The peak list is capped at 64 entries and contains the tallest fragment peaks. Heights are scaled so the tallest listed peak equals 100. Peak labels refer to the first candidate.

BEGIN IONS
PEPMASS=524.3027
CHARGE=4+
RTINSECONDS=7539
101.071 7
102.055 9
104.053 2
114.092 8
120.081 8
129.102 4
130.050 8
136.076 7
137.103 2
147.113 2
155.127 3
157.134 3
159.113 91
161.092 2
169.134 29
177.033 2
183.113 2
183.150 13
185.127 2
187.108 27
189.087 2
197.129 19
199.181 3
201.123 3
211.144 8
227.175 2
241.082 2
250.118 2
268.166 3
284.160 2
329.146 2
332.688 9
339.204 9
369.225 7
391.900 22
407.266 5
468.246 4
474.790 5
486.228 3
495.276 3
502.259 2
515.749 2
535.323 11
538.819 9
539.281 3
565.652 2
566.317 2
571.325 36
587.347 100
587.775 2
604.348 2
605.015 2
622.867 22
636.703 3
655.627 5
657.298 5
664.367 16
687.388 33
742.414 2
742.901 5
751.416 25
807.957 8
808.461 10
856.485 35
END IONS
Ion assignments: {"587.347": "y10²⁺", "159.113": "a2", "571.325": "y15³⁺", "856.485": "y15²⁺", "687.388": "y12²⁺", "169.134": "VP-CO internal", "187.108": "b2", "751.416": "y13²⁺", "622.867": "y11²⁺", "391.900": "y10³⁺", "197.129": "VP internal", "664.367": "PVPLQE internal", "183.150": "PL-CO internal", "535.323": "PVPLQ internal", "808.461": "y14²⁺ iso1", "102.055": "imm(E)", "339.204": "PLQ internal", "538.819": "y9²⁺", "807.957": "y14²⁺", "211.144": "PL internal", "101.071": "imm(Q)", "369.225": "y3", "407.266": "PVPL internal", "474.790": "y8²⁺", "742.901": "y13-NH3²⁺", "468.246": "PLQE internal", "539.281": "PLQEA internal", "636.703": "y17³⁺", "329.146": "QEA internal", "604.348": "y16³⁺", "284.160": "b3", "742.414": "y13-H2O²⁺"}
Proposed peptides: {"SVPVPLQEAPQQRPVVPPR": "high"}
Modified residues: none
Elemental formula: C94H156N28O26
Share of listed intensity explained: 84%
Source protein: SH3 and PX domain-containing protein 2B (SH3PXD2B, A1X283)
Precursor neutral mass: 2093.182 Da

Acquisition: This sample is of Homo sapiens origin. Recorded for this sample: material: cells; strain: 143B.TK- and its rho0 derivative (mixed); method: SILAC labelling, Q Exactive; silac mix: rho0 cells versus parental 143B.TK- cells. Digestion: trypsin. Fragmentation used: HCD.